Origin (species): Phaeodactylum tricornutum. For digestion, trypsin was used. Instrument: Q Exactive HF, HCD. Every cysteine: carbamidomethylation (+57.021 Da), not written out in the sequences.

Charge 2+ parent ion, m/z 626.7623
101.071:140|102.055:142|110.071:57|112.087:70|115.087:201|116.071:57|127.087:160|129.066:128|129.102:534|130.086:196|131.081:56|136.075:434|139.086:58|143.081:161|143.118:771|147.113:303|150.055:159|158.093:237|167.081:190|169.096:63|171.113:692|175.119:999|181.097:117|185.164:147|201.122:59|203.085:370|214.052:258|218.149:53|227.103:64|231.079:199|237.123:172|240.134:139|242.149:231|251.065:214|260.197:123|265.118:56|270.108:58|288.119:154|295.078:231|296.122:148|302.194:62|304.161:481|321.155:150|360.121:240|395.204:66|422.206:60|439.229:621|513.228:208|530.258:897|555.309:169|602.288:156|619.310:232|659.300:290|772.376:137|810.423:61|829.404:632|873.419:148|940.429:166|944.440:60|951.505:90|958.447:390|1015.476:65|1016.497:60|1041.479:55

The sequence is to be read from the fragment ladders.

The uncharged mass of the precursor at m/z 626.7623 (2+) is 1251.510 Da.

y series, C-terminal residue first, counted from water plus a proton (19.018):
y1 175.119: +156.101 = R
y2 304.161: +129.042 = E
y4 530.258: +226.097 = tentatively E + P, order unknown
y5 659.300: +129.042 = E
y6 772.376: +113.076 = L/I
y7 829.404: +57.028 = G
y8 958.447: +129.043 = E
Last y ion to whole peptide (MH+): 294.07 = tentatively M(+15.99) + M(+15.99)

These singly charged ions give only part of the sequence: (294.07 Da)EGLE(226.097 Da)ER. Read L as L or I.

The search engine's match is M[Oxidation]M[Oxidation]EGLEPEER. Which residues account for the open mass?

M[Oxidation]M[Oxidation] accounts for the 294.07 gap (calc. 294.071).
PE accounts for the 226.097 gap (calc. 226.095).
Total: 1251.511 Da calculated, 1251.510 Da from the precursor.

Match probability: 0.99
Ions assigned: 102.055 immonium E, 112.087 immonium R-17, 158.093 y1-17, 175.119 y1, 231.079 b2-64, 295.078 b2, 304.161 y2, 360.121 b3-64, 513.228 y4-17, 530.258 y4, 659.300 y5, 772.376 y6, 829.404 y7, 940.429 y8-18, 958.447 y8, 1041.479 y9-64